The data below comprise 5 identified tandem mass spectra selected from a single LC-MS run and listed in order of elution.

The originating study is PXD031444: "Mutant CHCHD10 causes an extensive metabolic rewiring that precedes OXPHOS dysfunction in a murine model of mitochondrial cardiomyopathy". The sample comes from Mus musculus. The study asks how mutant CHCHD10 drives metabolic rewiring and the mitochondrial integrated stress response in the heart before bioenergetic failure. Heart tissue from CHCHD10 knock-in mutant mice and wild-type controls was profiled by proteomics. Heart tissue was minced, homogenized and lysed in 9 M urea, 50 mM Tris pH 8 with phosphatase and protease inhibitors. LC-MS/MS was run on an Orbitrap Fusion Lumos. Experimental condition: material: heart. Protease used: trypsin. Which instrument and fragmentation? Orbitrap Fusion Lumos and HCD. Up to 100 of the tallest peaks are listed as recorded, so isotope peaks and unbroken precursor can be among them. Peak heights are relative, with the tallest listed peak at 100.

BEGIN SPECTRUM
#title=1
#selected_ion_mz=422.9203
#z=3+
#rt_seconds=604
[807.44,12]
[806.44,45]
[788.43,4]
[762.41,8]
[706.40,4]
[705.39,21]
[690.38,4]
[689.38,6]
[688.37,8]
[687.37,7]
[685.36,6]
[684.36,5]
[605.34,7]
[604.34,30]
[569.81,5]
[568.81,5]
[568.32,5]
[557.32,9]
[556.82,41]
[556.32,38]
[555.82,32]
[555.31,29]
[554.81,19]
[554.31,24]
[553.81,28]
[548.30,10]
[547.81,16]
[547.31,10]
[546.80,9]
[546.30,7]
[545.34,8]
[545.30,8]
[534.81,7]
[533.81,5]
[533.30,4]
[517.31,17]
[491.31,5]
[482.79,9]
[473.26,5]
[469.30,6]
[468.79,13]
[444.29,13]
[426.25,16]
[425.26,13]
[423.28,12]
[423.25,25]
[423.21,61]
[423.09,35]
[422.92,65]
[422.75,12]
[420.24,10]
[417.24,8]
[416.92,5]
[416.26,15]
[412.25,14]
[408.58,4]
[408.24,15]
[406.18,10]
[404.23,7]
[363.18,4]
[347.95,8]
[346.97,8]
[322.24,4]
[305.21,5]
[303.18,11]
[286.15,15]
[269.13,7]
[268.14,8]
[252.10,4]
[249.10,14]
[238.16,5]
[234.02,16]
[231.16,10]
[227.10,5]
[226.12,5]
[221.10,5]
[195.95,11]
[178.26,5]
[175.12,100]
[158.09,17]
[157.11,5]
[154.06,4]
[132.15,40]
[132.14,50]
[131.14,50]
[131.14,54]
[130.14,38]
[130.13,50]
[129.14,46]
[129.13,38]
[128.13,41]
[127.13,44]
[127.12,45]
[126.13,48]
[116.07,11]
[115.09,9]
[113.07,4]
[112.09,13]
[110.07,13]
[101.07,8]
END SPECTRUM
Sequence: [TMTpro]-RTTSTLQR, probability 99%
Mods: a TMTpro tag on the N-terminus
Molecular formula: C46[13C]7H96N16[15N]2O17
Theoretical neutral mass: 1265.7376 Da
Taxon: Mus musculus
Order taken from the database: none
Fragment assignments: y(1) (175.12), p 3+ (422.92), reporter ion (131.14), reporter ion (132.14), reporter ion (130.13), reporter ion (131.14), reporter ion (126.13), reporter ion (129.14), reporter ion (127.12), y(7) (806.44), reporter ion (127.13), reporter ion (128.13), reporter ion (132.15), reporter ion (130.14), reporter ion (129.13), y(5) (604.34), p 3+ isotope (423.25), y(6) (705.39), y(4) (517.31), y(1)-NH3 (158.09), b(5) 2+ (426.25), y(2)-NH3 (286.15), y(3) (416.26), imm(R-NH3) (112.09), y(7) isotope (807.44), y(2) (303.18), b(1) 2+ (231.16), b(6) 2+ (482.79), p-NH3 3+ (417.24), imm(Q) (101.07), b(2)-NH3 (545.34), y(6)-H2O (687.37), y(5) isotope (605.34), tag ion (305.21), p-H2O 3+ (416.92), y(1)-H2O (157.11), y(6) isotope (706.40), y(7)-H2O (788.43)

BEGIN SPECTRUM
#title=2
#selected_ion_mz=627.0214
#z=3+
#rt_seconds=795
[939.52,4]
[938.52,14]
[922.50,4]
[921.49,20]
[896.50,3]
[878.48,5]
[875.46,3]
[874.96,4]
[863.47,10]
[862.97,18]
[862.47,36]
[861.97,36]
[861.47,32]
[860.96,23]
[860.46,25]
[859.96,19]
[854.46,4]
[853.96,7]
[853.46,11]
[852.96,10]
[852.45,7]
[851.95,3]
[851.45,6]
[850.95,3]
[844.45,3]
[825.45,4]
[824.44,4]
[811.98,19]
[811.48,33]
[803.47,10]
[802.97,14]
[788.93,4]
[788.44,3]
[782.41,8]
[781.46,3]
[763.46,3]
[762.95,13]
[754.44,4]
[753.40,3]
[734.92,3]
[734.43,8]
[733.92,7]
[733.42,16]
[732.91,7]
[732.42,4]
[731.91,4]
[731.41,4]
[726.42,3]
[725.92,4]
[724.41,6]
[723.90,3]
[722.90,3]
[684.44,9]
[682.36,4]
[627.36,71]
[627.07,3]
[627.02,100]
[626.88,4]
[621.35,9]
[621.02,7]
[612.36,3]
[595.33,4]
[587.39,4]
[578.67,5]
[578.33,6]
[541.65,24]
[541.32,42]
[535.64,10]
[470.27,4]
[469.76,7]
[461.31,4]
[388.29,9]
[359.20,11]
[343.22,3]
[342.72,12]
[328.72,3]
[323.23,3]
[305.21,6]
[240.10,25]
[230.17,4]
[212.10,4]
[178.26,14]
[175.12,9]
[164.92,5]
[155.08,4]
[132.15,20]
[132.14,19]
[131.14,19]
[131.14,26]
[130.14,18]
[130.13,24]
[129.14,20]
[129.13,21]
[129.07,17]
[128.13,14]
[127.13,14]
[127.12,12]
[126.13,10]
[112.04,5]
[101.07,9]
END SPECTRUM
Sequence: [Acetyl]-SQPGPK[TMTpro]PAASPRPSR, probability 99%
Mods: acetylation on the N-terminus and a TMTpro tag on K6
Molecular formula: C75[13C]7H136N24[15N]2O24
Theoretical neutral mass: 1878.0396 Da
Taxon: Mus musculus
Order taken from the database: S1-Q2, G4-K6, P7-S10, P11-R12, P13-S14
Fragment assignments: p 3+ (627.02), p 3+ isotope (627.36), y(13) 3+ (541.32), y(13) 2+ (811.48), reporter ion (131.14), b(2)-H2O (240.10), y(13) 3+ isotope (541.65), reporter ion (130.13), reporter ion (129.13), reporter ion (129.14), y(9)-NH3 (921.49), reporter ion (132.15), reporter ion (131.14), reporter ion (132.14), y(13) 2+ isotope (811.98), reporter ion (130.14), y(9) (938.52), reporter ion (127.13), y(13)-NH3 2+ (802.97), reporter ion (128.13), y(12) 2+ (762.95), reporter ion (127.12), y(3) (359.20), reporter ion (126.13), y(13)-NH3 2+ isotope (803.47), imm(Q) (101.07), y(1) (175.12), int. PGPK[TMTpro] (684.44), p-H2O 3+ isotope (621.35), y(9) 2+ (469.76), p-H2O 3+ (621.02), tag ion (305.21), y(5)-NH3 (595.33), y(8)-NH3 (824.44), y(12)-NH3 2+ (754.44), y(11)-NH3 2+ (725.92), y(9)-NH3 isotope (922.50), int. GPK[TMTpro] (587.39), y(9) isotope (939.52), y(8)-NH3 isotope (825.45), y(9) 2+ isotope (470.27), y(6)-NH3 (682.36), y(7)-NH3 (753.40), y(5) (612.36), y(12) 2+ isotope (763.46), b(14)-NH3 2+ (844.45), y(11)-NH3 2+ isotope (726.42)

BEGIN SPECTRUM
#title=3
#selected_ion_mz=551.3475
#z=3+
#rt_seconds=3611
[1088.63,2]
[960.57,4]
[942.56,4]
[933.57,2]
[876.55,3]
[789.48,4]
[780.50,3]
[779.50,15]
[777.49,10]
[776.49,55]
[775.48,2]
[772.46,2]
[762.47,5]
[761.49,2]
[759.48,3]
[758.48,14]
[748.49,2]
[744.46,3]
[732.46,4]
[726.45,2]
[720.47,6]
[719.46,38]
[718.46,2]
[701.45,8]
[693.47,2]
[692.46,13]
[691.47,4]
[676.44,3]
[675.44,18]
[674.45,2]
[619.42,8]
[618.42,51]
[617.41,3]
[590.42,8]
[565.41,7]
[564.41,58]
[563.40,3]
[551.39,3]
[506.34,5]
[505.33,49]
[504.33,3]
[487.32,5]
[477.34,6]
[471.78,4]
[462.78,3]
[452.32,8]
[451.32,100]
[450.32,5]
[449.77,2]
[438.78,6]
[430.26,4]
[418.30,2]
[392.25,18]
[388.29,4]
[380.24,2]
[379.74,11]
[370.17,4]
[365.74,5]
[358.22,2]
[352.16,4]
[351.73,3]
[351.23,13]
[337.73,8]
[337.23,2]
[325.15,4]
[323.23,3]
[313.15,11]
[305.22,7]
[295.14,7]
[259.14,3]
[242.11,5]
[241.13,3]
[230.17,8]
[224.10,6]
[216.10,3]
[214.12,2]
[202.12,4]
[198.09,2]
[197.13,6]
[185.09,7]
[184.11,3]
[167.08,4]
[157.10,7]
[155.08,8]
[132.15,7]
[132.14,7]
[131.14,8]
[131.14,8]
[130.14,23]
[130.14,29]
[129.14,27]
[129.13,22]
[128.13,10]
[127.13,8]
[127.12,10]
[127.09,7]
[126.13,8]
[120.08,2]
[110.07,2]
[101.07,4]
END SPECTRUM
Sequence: [TMTpro]-SLLTGPSQLK[TMTpro], probability 99%
Mods: a TMTpro tag on the N-terminus and a TMTpro tag on K10
Molecular formula: C62[13C]14H132N14[15N]4O21
Theoretical neutral mass: 1651.0166 Da
Taxon: Mus musculus
Order taken from the database: none
Fragment assignments: y(1) (451.32), y(2) (564.41), b(5) (776.49), b(3) (618.42), b(2) (505.33), b(4) (719.46), reporter ion (130.14), reporter ion (129.14), reporter ion (130.14), reporter ion (129.13), y(3)-NH3 (675.44), b(1) (392.25), y(4) (779.50), b(5)-H2O (758.48), y(3) (692.46), int. PSQ (313.15), reporter ion (128.13), b(5) isotope (777.49), reporter ion (127.12), reporter ion (131.14), y(1) isotope (452.32), reporter ion (131.14), reporter ion (127.13), reporter ion (126.13), a(3) (590.42), b(3) isotope (619.42), b(4)-H2O (701.45), int. GP (155.08), y(2) isotope (565.41), int. PSQ-H2O (295.14), int. PS (185.09), reporter ion (132.14), int. PS-CO (157.10), tag ion (305.22), reporter ion (132.15), int. GP-CO (127.09), b(4) isotope (720.47), a(2) (477.34), y(5) 2+ (438.78), int. GPS-H2O (224.10), y(4)-NH3 (762.47), b(2)-H2O (487.32), b(2) isotope (506.34), int. GPS (242.11), int. PS-H2O (167.08), int. GPSQ (370.17), b(7) (960.57), a(4) (691.47), y(5)-NH3 2+ (430.26), b(7)-H2O (942.56), imm(Q) (101.07), y(5) (876.55), y(4) isotope (780.50), y(3)-NH3 isotope (676.44), int. SQ (216.10), b(5)-H2O isotope (759.48), y(3)-H2O (674.45), y(3) isotope (693.47), y(4)-H2O (761.49), y(6) (933.57), b(8) (1088.63), int. SQ-H2O (198.09), a(5) (748.49)

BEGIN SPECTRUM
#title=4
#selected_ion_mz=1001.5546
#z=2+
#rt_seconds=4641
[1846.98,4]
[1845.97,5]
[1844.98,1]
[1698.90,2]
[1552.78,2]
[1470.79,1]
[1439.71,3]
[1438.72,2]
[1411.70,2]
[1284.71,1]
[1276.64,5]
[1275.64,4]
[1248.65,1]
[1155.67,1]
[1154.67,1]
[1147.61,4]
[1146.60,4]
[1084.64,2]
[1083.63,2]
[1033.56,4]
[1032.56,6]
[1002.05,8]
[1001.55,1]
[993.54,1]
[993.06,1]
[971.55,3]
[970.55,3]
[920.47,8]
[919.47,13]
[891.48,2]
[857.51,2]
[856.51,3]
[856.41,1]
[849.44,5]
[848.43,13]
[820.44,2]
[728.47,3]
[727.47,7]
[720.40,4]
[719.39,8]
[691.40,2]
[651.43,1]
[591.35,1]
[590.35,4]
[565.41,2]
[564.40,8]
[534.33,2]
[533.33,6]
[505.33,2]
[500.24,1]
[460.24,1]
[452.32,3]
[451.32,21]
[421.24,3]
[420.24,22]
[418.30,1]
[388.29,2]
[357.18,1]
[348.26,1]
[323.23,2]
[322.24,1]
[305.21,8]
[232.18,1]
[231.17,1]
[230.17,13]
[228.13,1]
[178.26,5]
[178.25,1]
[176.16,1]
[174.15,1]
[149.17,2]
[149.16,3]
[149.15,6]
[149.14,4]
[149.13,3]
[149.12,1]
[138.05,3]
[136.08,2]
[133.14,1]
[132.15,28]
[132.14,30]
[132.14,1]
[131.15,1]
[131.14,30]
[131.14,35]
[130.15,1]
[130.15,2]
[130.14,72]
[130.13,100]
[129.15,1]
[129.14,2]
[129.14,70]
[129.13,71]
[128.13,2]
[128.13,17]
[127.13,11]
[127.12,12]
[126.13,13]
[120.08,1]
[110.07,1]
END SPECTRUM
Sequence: [TMTpro]-DLGEEALNEYLK[TMTpro], probability 99%
Mods: a TMTpro tag on the N-terminus and a TMTpro tag on K12
Molecular formula: C77[13C]14H146N16[15N]4O29
Theoretical neutral mass: 2001.0916 Da
Taxon: Mus musculus
Order taken from the database: none
Fragment assignments: reporter ion (130.13), reporter ion (130.14), reporter ion (129.13), reporter ion (129.14), reporter ion (131.14), reporter ion (131.14), reporter ion (132.14), reporter ion (132.15), b(1) (420.24), y(1) (451.32), reporter ion (128.13), b(5) (848.43), b(6) (919.47), reporter ion (126.13), reporter ion (127.12), reporter ion (127.13), b(4) (719.39), tag ion (305.21), y(2) (564.40), b(6) isotope (920.47), y(3) (727.47), b(7) (1032.56), b(2) (533.33), b(5) isotope (849.44), b(9) isotope (1276.64), b(8) isotope (1147.61), b(7) isotope (1033.56), b(9) (1275.64), b(8) (1146.60), b(3) (590.35), b(4) isotope (720.40), y(5) (970.55), y(3) isotope (728.47), y(1) isotope (452.32), y(5) isotope (971.55), y(4) (856.51), b(1) isotope (421.24), reporter ion (128.13), y(2) isotope (565.41), a(6) (891.48), b(10) (1438.72), y(4) isotope (857.51), a(5) (820.44), a(2) (505.33), reporter ion (130.15), a(4) (691.40), b(2) isotope (534.33), imm(Y) (136.08), reporter ion (129.14), y(6) (1083.63), reporter ion (133.14), y(7) (1154.67), reporter ion (132.14), int. LN (228.13), p 2+ (1001.55), int. LNE (357.18), reporter ion (131.15), y(7) isotope (1155.67), b(3) isotope (591.35)

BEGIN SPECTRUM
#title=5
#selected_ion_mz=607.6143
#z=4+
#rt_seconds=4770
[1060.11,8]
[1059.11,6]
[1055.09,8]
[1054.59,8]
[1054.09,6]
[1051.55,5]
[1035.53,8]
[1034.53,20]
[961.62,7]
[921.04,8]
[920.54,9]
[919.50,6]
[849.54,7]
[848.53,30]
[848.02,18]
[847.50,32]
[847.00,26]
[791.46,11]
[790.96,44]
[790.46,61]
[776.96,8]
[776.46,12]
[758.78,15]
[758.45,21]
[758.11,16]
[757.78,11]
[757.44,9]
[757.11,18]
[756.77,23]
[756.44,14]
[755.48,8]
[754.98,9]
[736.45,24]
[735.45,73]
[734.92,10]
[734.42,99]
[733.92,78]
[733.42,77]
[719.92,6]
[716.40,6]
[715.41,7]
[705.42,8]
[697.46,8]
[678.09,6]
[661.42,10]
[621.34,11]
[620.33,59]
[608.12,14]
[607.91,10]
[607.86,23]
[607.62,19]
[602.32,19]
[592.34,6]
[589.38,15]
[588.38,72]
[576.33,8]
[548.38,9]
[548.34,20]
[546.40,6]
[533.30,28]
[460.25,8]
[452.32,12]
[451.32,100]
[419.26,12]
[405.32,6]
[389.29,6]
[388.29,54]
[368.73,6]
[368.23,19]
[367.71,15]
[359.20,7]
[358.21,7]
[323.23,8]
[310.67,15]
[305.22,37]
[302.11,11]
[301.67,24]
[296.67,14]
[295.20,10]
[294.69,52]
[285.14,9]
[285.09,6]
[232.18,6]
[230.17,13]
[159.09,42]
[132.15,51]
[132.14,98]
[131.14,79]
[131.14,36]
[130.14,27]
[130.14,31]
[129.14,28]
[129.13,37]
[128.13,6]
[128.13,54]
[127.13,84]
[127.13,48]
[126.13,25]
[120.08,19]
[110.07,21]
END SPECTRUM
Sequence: [TMTpro]-NNSLWDK[TMTpro]LIFHK[TMTpro], probability 99%
Mods: a TMTpro tag on the N-terminus, a TMTpro tag on K7 and a TMTpro tag on K12
Molecular formula: C95[13C]21H182N22[15N]6O27
Theoretical neutral mass: 2426.4256 Da
Taxon: Mus musculus
Order taken from the database: none
Fragment assignments: y(1) (451.32), int. WDK[TMTpro] (734.42), reporter ion (132.14), reporter ion (127.13), reporter ion (131.14), b(7) 2+ (733.92), b(4) (733.42), y(3) (735.45), y(2) (588.38), b(8) 2+ (790.46), b(3) (620.33), reporter ion (128.13), y(2) 2+ (294.69), reporter ion (132.15), reporter ion (127.13), b(8) 2+ isotope (790.96), imm(W) (159.09), tag ion (305.22), reporter ion (129.13), reporter ion (131.14), int. LWDK[TMTpro] (847.50), reporter ion (130.14), y(4) (848.53), reporter ion (129.14), b(2) (533.30), reporter ion (130.14), b(9) 2+ (847.00), reporter ion (126.13), y(3) isotope (736.45), p 4+ isotope (607.86), imm(H) (110.07), b(6) (1034.53), int. DK[TMTpro] (548.34), y(3) 2+ (368.23), p 4+ (607.62), imm(F) (120.08), b(3)-H2O (602.32), y(2) isotope (589.38), p 4+ 2nd isotope (608.12), y(1) isotope (452.32), b(1) (419.26), int. WD (302.11), b(3) isotope (621.34), b(8) 2+ 2nd isotope (791.46), y(2) 2+ isotope (295.20), int. DK[TMTpro]L (661.42), y(7) 2+ (754.98), int. FH (285.14), b(10) 2+ (920.54), a(4) (705.42), y(6) 2+ (697.46), b(10) 2+ isotope (921.04), y(7) 2+ isotope (755.48), b(6) isotope (1035.53), y(5) (961.62), y(4) isotope (849.54), b(4)-H2O (715.41), reporter ion (128.13), int. K[TMTpro]L (546.40), b(4)-NH3 (716.40), y(3) 2+ isotope (368.73), b(5) (919.50), a(3) (592.34)